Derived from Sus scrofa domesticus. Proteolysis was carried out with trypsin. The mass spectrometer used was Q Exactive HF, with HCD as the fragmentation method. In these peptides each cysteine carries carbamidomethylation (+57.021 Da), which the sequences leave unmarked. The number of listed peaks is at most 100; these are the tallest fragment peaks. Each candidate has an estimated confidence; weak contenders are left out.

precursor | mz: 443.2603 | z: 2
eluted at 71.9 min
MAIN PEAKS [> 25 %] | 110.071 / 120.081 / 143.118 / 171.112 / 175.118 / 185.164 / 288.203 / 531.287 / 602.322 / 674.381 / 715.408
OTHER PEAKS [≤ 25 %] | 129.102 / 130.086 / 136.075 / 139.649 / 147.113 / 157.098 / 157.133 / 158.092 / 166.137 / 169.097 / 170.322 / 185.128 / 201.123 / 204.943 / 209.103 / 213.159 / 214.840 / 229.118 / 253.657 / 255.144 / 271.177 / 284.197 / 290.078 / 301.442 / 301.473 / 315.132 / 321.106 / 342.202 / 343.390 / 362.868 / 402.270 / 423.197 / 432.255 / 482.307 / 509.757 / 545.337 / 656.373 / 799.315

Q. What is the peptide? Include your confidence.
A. GLLAQDLR
Match confidence: 95%

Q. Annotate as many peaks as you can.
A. 143.118 a2, 157.133 internal LA-CO, 158.092 y1-NH3, 171.112 b2, 175.118 y1, 185.128 internal LA, 201.123 internal DL-CO, 229.118 internal DL, 271.177 y2-NH3, 284.197 b3, 288.203 y2, 531.287 y4, 602.322 y5, 715.408 y6

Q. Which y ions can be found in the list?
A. y1, y2, y4, y5 and y6.

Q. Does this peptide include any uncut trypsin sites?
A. Count: 0.